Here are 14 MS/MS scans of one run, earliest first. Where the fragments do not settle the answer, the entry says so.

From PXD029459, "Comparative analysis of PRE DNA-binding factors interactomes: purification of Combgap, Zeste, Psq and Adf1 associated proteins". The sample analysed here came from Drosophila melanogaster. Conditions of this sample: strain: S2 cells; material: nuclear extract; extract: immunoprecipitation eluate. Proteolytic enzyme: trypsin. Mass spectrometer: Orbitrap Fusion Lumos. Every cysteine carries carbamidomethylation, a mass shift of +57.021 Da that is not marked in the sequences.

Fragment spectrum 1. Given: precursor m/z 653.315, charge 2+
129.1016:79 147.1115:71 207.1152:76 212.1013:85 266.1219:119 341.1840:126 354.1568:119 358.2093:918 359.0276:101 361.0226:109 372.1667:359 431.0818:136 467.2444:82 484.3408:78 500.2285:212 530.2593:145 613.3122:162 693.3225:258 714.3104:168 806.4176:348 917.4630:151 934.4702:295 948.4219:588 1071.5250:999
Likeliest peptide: AYHQIYGDPNK (confidence 99%)
Modifications: none; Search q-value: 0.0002; Protein's organism: Drosophila melanogaster
Peaks accounted for: 129.1016 (y1-H2O) | 147.1115 (y1) | 207.1152 (a2) | 341.1840 (y3-NH3) | 354.1568 (b3-H2O) | 358.2093 (y3) | 372.1667 (b3) | 500.2285 (b4) | 530.2593 (y5) | 613.3122 (b5) | 693.3225 (y6) | 806.4176 (y7) | 934.4702 (y8) | 948.4219 (b8) | 1071.5250 (y9)

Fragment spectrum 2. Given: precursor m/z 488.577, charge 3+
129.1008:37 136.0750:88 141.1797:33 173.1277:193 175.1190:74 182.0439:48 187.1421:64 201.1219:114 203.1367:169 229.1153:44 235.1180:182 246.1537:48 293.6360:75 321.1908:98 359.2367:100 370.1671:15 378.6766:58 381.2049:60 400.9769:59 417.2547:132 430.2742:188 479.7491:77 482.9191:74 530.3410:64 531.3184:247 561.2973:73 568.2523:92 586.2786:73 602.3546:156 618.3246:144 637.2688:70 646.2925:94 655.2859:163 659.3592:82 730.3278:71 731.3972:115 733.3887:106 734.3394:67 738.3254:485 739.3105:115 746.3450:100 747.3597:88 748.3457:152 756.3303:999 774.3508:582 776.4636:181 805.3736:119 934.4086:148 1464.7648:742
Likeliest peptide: DM[+15.9949]DKVEQATALAR (confidence 90%)
Modifications: oxidation on M2; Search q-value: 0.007; Protein's organism: Drosophila melanogaster
Peaks accounted for: 175.1190 (y1) | 246.1537 (y2) | 359.2367 (y3) | 430.2742 (y4) | 531.3184 (y5) | 602.3546 (y6)

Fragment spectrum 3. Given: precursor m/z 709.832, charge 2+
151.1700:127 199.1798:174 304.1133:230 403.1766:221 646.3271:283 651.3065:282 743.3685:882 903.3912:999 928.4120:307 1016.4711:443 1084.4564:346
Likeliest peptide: SSEVLCPVDEAGR (confidence 90%)
Modifications: only the fixed ones; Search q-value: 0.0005; Protein's organism: Drosophila melanogaster
Peaks accounted for: 304.1133 (b3) | 403.1766 (b4) | 646.3271 (y6) | 743.3685 (y7) | 903.3912 (y8) | 1016.4711 (y9)

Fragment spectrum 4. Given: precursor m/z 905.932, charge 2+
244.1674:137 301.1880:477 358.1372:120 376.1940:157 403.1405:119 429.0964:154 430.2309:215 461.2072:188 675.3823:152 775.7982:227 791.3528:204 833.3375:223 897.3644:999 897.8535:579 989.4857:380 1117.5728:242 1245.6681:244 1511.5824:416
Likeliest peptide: ETFTSQQANESVLSNR (confidence 90%)
Modifications: none; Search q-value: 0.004; Protein's organism: Drosophila melanogaster
Peaks accounted for: 376.1940 (y3) | 461.2072 (b4-H2O) | 675.3823 (y6) | 989.4857 (y9) | 1117.5728 (y10)

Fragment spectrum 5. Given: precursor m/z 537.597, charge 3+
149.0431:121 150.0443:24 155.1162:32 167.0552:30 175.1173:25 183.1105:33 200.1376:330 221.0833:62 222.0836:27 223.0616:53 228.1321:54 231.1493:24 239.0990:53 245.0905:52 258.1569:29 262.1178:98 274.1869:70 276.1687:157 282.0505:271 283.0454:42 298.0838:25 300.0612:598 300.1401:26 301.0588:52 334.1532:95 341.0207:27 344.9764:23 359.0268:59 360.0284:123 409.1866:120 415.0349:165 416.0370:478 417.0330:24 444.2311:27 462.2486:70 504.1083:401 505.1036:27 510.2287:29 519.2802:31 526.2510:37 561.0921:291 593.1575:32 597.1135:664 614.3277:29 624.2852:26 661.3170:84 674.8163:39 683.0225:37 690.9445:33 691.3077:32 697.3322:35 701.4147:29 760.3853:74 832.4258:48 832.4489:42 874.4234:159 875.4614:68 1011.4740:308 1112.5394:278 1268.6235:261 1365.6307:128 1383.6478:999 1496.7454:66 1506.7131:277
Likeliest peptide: NIDGVTHNVEEEVR (confidence 99%)
Modifications: none; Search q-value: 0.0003; Protein's organism: Drosophila melanogaster
Peaks accounted for: 175.1173 (y1) | 200.1376 (a2) | 228.1321 (b2) | 274.1869 (y2) | 661.3170 (y5) | 760.3853 (y6) | 874.4234 (y7) | 1011.4740 (y8) | 1112.5394 (y9) | 1268.6235 (y11) | 1365.6307 (y12-H2O) | 1383.6478 (y12) | 1496.7454 (y13)

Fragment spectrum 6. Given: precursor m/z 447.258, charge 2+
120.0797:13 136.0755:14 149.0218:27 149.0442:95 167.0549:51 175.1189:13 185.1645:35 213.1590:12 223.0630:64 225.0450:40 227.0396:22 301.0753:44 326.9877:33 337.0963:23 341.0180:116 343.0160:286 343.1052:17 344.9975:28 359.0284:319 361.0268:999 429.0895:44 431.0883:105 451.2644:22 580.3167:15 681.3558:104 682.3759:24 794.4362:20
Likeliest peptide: VLTELYR (confidence 90%)
Modifications: none; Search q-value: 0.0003; Protein's organism: Drosophila melanogaster
Peaks accounted for: 136.0755 (imm. Y) | 175.1189 (y1) | 185.1645 (a2) | 213.1590 (b2) | 451.2644 (y3) | 681.3558 (y5) | 794.4362 (y6)

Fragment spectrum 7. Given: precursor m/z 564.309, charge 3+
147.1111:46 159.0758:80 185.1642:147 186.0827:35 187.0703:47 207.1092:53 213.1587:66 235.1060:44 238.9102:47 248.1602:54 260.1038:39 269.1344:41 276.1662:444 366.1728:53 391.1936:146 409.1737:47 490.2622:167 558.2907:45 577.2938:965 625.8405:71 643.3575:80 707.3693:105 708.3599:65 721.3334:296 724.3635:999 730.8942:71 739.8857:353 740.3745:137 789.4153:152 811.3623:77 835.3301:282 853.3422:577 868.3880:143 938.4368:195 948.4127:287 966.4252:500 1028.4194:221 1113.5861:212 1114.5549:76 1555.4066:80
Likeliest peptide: LVLDHPNDNAQLLTK (confidence 90%)
Modifications: none; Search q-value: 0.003; Protein's organism: Drosophila melanogaster
Peaks accounted for: 147.1111 (y1) | 185.1642 (a2) | 213.1587 (b2) | 248.1602 (y2) | 625.8405 (y11++) | 739.8857 (y13++) | 789.4153 (b7) | 1113.5861 (y10)
Looks chimeric with: EGQTHADNIFSVDTR, 3+, precursor 563.93. Ions: 187.0703 (b2) | 276.1662 (y2) | 391.1936 (y3) | 490.2622 (y4) | 577.2938 (y5) | 724.3635 (y6) | 853.3422 (b8) | 966.4252 (b9)

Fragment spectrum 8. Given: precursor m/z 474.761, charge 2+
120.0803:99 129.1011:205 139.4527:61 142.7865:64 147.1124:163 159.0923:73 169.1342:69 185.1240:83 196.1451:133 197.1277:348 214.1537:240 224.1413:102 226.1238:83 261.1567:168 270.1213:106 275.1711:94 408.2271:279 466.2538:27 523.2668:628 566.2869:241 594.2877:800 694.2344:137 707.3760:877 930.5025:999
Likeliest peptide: QLLADFNK (confidence 99%)
Modifications: none; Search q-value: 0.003; Protein's organism: Drosophila melanogaster
Peaks accounted for: 120.0803 (imm. F) | 129.1011 (y1-H2O) | 147.1124 (y1) | 214.1537 (a2) | 224.1413 (b2-H2O) | 261.1567 (y2) | 408.2271 (y3) | 466.2538 (prec-NH3++) | 594.2877 (y5) | 707.3760 (y6)

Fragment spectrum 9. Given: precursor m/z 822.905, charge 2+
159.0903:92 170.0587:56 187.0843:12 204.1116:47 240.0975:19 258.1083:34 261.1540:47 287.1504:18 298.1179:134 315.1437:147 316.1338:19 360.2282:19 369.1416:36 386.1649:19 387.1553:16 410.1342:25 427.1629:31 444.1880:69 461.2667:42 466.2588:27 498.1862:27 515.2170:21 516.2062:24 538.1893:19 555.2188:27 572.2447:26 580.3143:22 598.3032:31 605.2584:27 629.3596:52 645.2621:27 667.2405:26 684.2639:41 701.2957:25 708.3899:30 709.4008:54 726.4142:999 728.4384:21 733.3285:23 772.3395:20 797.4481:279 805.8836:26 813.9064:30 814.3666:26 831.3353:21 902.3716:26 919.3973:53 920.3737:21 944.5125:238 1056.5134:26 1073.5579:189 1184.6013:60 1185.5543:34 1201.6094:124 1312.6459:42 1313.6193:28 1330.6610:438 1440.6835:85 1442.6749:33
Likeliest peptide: WQEQEFAPPATVNK (confidence 99%)
Modifications: none; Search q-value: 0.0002; Protein's organism: Drosophila melanogaster
Peaks accounted for: 159.0903 (imm. W) | 240.0975 (int. QE-H2O) | 258.1083 (int. QE) | 261.1540 (y2) | 287.1504 (a2) | 298.1179 (b2-NH3) | 315.1437 (b2) | 360.2282 (y3) | 386.1649 (int. QEQ) | 427.1629 (b3-NH3) | 444.1880 (b3) | 461.2667 (y4) | 555.2188 (b4-NH3) | 572.2447 (b4) | 629.3596 (y6) | 684.2639 (b5-NH3) | 701.2957 (b5) | 708.3899 (y7-H2O) | 709.4008 (y7-NH3) | 726.4142 (y7) | 797.4481 (y8) | 813.9064 (prec-H2O++) | 831.3353 (b6-NH3) | 902.3716 (b7-NH3) | 919.3973 (b7) | 944.5125 (y9) | 1073.5579 (y10) | 1184.6013 (y11-NH3) | 1201.6094 (y11) | 1312.6459 (y12-H2O) | 1313.6193 (y12-NH3) | 1330.6610 (y12) | 1440.6835 (y13-H2O)

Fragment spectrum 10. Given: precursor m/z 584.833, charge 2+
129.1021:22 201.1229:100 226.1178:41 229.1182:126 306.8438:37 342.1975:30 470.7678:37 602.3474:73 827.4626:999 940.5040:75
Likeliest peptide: EVLPQLVENK (confidence 90%)
Modifications: none; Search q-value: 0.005; Protein's organism: Drosophila melanogaster
Peaks accounted for: 129.1021 (y1-H2O) | 201.1229 (a2) | 226.1178 (int. PQ) | 229.1182 (b2) | 342.1975 (b3) | 470.7678 (y8++) | 602.3474 (y5) | 827.4626 (y7)

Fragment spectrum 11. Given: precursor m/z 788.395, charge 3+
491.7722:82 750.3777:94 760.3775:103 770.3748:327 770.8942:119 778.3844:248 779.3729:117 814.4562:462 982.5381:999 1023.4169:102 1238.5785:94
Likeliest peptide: HANPLSSAPSSSGSTPAPLNAPFR (confidence 60%); alternatively something else (confidence 40%)
Peaks accounted for: 491.7722 (y9++) | 760.3775 (b8-H2O) | 778.3844 (b8) | 814.4562 (y7) | 982.5381 (y9)

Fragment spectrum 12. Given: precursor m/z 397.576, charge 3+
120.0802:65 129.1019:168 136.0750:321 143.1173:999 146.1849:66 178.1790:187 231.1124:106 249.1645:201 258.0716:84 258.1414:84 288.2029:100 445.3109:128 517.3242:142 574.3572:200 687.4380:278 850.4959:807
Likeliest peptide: GLGIYLEGLKK (confidence 90%)
Modifications: none; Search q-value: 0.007; Protein's organism: Drosophila melanogaster
Peaks accounted for: 129.1019 (y1-H2O) | 136.0750 (imm. Y) | 143.1173 (a2) | 445.3109 (y4) | 574.3572 (y5) | 687.4380 (y6) | 850.4959 (y7)

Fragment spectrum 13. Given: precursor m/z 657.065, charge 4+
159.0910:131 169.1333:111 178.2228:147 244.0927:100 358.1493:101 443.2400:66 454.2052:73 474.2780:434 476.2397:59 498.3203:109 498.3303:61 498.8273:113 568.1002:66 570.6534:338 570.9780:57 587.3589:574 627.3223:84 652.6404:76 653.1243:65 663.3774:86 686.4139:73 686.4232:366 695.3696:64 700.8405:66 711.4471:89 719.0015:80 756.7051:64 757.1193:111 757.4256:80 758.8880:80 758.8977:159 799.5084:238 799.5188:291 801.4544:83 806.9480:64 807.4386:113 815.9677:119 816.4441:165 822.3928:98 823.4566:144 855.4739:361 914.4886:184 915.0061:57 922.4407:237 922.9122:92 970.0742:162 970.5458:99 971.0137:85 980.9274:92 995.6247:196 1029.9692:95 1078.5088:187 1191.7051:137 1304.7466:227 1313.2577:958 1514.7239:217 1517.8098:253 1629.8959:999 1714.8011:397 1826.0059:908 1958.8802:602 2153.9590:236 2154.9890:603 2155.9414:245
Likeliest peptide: WGNLPVDEAENFGHCHVVEFLR (confidence 90%)
Modifications: only the fixed ones; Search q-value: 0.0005
Peaks accounted for: 159.0910 (imm. W) | 358.1493 (b3) | 454.2052 (b4-NH3) | 627.3223 (y10++) | 663.3774 (y5) | 700.8405 (y11++) | 719.0015 (y18+++) | 756.7051 (y19+++) | 822.3928 (y13++) | 922.4407 (y15++) | 1514.7239 (y12) | 1714.8011 (y14) | 1958.8802 (y16) | 2154.9890 (y18)

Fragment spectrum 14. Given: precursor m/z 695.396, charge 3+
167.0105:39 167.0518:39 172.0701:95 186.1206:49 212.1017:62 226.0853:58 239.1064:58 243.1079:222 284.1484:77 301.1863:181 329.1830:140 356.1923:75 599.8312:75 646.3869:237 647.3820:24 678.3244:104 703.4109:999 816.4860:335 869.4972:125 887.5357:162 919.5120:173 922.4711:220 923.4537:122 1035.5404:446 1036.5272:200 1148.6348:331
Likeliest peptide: ATGVPLSIASSAAAALGGSTIIR (confidence 60%); alternatively something else (confidence 40%)
Peaks accounted for: 212.1017 (b3-H2O) | 301.1863 (a4) | 329.1830 (b4) | 646.3869 (y6) | 703.4109 (y7) | 816.4860 (y8) | 869.4972 (y19-H2O++) | 887.5357 (y9) | 919.5120 (y20-NH3++)